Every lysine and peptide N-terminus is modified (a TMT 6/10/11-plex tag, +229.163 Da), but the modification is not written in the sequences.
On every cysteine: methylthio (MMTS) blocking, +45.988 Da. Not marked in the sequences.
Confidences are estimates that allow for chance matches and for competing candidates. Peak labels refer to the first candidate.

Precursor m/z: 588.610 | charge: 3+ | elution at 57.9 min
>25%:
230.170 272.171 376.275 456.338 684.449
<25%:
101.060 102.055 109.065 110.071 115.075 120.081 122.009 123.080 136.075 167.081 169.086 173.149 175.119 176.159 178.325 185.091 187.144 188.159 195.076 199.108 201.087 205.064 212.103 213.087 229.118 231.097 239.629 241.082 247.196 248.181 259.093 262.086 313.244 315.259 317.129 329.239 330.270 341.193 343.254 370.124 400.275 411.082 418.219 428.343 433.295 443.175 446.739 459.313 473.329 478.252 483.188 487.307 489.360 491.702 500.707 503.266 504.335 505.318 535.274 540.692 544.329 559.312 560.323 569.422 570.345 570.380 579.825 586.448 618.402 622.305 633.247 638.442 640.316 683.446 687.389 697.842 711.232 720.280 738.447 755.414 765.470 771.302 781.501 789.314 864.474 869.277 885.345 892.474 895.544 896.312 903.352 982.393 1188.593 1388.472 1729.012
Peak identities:
* 175.119 = y1 +R
* 272.171 = y2 +P
* 633.247 = y5 +GHS[+79.9663]
* 317.129 = y5++
* 720.280 = y6 +S
* 869.277 = y7 +C
* 540.692 = y9++ +PN
* 343.254 = b1 +L
* 456.338 = b2 +L
* 569.422 = b3 +I
* 684.449 = b4 +D
* 781.501 = b5 +P
* 895.544 = b6 +N
* 1188.593 = b9 +CSG
* 341.193 = y3-H3PO4
* 478.252 = y4-H3PO4
* 239.629 = y4-H3PO4++
* 535.274 = y5-H3PO4
* 622.305 = y6-H3PO4
* 771.302 = y7-H3PO4
* 885.345 = y8-H3PO4
* 443.175 = y8-H3PO4++
* 982.393 = y9-H3PO4
* 491.702 = y9-H3PO4++
* 697.842 = b11-H3PO4++
* 315.259 = a1
* 428.343 = a2
* 185.091 = internal-DP-CO
* 212.103 = internal-PN
* 213.087 = internal-DP
* 229.118 = internal-ID
* 110.071 = imm(H)
* 230.170 = tag ion
Putative peptide: LLIDPNCSGHS[+79.9663]PR [99%]
Calculated monoisotopic mass: 1762.8099 Da
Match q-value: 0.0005
Source protein: Microprocessor complex subunit DGCR8 (Dgcr8, Q9EQM6)
Position in protein: 85-97
Neutral mass: 1762.808 Da
Order not fixed by the main ion series: H10-S11

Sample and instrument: The sample is from Mus musculus. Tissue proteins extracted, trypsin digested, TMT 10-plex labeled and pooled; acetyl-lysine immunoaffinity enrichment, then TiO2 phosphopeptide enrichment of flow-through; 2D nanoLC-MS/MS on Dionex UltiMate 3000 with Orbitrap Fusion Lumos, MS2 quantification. Sample conditions: strain: C57BL/6J; material: quadriceps muscle; extract: TiO2 phosphopeptide enrichment (acetyl-lysine flow-through); sex: female; mixed groups: young, aged, aged + Corylin, pooled reference. For digestion, trypsin was used. The peptides were measured on Orbitrap Fusion Lumos.